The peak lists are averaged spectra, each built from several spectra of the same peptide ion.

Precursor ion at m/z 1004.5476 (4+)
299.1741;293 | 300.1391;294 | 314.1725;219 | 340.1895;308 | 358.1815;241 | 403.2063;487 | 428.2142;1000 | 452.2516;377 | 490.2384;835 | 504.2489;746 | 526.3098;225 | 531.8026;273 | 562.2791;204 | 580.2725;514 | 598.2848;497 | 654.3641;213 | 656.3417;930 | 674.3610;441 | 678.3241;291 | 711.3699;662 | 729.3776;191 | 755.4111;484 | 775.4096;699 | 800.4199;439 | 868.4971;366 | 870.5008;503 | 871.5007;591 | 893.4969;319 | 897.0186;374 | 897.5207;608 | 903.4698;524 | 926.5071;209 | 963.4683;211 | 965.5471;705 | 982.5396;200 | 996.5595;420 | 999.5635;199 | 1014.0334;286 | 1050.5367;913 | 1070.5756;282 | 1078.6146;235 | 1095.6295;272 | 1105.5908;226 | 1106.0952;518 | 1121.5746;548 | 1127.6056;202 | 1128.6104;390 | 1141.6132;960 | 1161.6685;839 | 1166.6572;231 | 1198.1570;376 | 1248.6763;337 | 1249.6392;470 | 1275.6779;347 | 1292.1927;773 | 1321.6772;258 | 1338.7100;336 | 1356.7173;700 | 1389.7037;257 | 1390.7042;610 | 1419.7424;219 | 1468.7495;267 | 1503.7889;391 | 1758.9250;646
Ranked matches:
1. LGVPKDQLNPVPAMLLGALN[Deamidated]LTPIEVAQAFQTIASGGNR - 90%
Modified residues: deamidation on N20
Formula: C179H296N48O54S
Bond coverage: 14 of 38
Interpreted peaks:
299.1741;293 <internal VAQ> | 300.1391;294 <internal PAM> | 314.1725;219 <unassigned> | 340.1895;308 <internal PIE> | 358.1815;241 <unassigned> | 403.2063;487 <y4> | 428.2142;1000 <internal EVAQ> | 452.2516;377 <unassigned> | 490.2384;835 <y5> | 504.2489;746 <unassigned> | 526.3098;225 <internal PAMLL> | 531.8026;273 <b10^2> | 562.2791;204 <unassigned> | 580.2725;514 <unassigned> | 598.2848;497 <unassigned> | 654.3641;213 <unassigned> | 656.3417;930 <unassigned> | 674.3610;441 <y7> | 678.3241;291 <unassigned> | 711.3699;662 <unassigned> | 729.3776;191 <unassigned> | 755.4111;484 <unassigned> | 775.4096;699 <y8> | 800.4199;439 <unassigned> | 868.4971;366 <unassigned> | 870.5008;503 <unassigned> | 871.5007;591 <unassigned> | 893.4969;319 <unassigned> | 897.0186;374 <unassigned> | 897.5207;608 <unassigned> | 903.4698;524 <y9> | 926.5071;209 <unassigned> | 963.4683;211 <unassigned> | 965.5471;705 <b9> | 982.5396;200 <unassigned> | 996.5595;420 <unassigned> | 999.5635;199 <unassigned> | 1014.0334;286 <unassigned> | 1050.5367;913 <y10> | 1070.5756;282 <unassigned> | 1078.6146;235 <b21^2> | 1095.6295;272 <unassigned> | 1105.5908;226 <unassigned> | 1106.0952;518 <unassigned> | 1121.5746;548 <y11> | 1127.6056;202 <y22-H2O^2> | 1128.6104;390 <unassigned> | 1141.6132;960 <unassigned> | 1161.6685;839 <b11> | 1166.6572;231 <unassigned> | 1198.1570;376 <unassigned> | 1248.6763;337 <unassigned> | 1249.6392;470 <y12> | 1275.6779;347 <unassigned> | 1292.1927;773 <unassigned> | 1321.6772;258 <unassigned> | 1338.7100;336 <unassigned> | 1356.7173;700 <unassigned> | 1389.7037;257 <unassigned> | 1390.7042;610 <unassigned> | 1419.7424;219 <y14> | 1468.7495;267 <unassigned> | 1503.7889;391 <unassigned> | 1758.9250;646 <y17>

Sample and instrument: The sample comes from Escherichia coli. The method of fragmentation was HCD.